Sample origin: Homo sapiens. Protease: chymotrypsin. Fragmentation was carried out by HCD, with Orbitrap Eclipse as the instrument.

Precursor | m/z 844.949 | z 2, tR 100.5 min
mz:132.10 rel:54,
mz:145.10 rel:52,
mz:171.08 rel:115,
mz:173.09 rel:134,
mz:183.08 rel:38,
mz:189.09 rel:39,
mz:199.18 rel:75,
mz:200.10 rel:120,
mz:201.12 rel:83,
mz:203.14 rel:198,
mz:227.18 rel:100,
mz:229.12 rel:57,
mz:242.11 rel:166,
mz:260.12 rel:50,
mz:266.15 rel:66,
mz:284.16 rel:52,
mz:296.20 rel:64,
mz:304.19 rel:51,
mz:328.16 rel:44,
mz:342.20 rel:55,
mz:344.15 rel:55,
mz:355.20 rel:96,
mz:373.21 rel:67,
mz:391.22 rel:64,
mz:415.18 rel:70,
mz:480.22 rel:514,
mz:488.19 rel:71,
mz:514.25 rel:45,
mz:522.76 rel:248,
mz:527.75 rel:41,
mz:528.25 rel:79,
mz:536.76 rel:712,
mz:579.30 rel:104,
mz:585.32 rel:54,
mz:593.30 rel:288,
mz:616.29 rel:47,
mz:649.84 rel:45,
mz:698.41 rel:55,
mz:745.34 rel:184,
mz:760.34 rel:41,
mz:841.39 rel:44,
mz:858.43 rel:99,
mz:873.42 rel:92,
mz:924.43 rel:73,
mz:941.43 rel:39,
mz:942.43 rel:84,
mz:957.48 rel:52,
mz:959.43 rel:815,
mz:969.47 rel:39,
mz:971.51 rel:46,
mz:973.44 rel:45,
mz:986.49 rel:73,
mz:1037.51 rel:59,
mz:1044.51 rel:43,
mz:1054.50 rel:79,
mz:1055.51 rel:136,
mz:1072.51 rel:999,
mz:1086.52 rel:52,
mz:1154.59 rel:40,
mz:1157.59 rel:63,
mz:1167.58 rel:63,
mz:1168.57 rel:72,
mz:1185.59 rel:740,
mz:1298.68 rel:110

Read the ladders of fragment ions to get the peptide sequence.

A precursor at m/z 844.949 with charge 2+ means a neutral mass of 1687.883 Da.

Take water plus a proton (19.018) as the start and read the y series from the C-terminus:
y1 132.10: +113.08 = L/I
y2 203.14: +71.04 = A
y3 304.19: +101.05 = T
y4 391.22: +87.03 = S
MH+ minus the last y ion: 1297.67 = unidentified residues

From the N-terminus, the b series, with one proton (1.007) as its origin:
b2 200.10: +199.09 = a gap that could be A + Q
b3 328.16: +128.06 = Q
b4 488.19: +160.03 = C(+57.02)
b5 616.29: +128.10 = K
b6 745.34: +129.05 = E
b8 959.43: +214.09 = a gap that could be D + V
b9 1072.51: +113.08 = L/I
b10 1185.59: +113.08 = L/I
b11 1298.68: +113.09 = L/I

These steps get as far as (199.09 Da)QC(cam)KE(214.09 Da)LLLSTAL, leaving the gaps open. Read L as L or I.

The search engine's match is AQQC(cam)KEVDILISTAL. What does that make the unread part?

- AQ: calculated 199.096, observed 199.09
- VD: calculated 214.095, observed 214.09
Total: 1687.881 Da calculated, 1687.883 Da from the precursor.

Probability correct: 99%
What each peak is: 1072.51 = b9, 959.43 = b8, 1185.59 = b10, 536.76 = b9²⁺, 480.22 = b8²⁺, 593.30 = b10²⁺, 203.14 = y2, 745.34 = b6, 242.11 = STA-H2O internal, 173.09 = TA internal, 200.10 = b2, 171.08 = ST-H2O internal, 1298.68 = b11, 227.18 = IL internal, 201.12 = IS internal, 1054.50 = b9-H2O, 199.18 = IL-CO internal, 1168.57 = b10-NH3, 488.19 = b4, 373.21 = y4-H2O, 391.22 = y4, 1167.58 = b10-H2O, 229.12 = EV internal, 344.15 = EVD internal, 342.20 = DIL internal, 132.10 = y1, 145.10 = TA-CO internal, 304.19 = y3, 260.12 = STA internal, 616.29 = b5, 649.84 = b11²⁺, 328.16 = b3, 527.75 = b9-H2O²⁺, 189.09 = ST internal, 183.08 = b2-NH3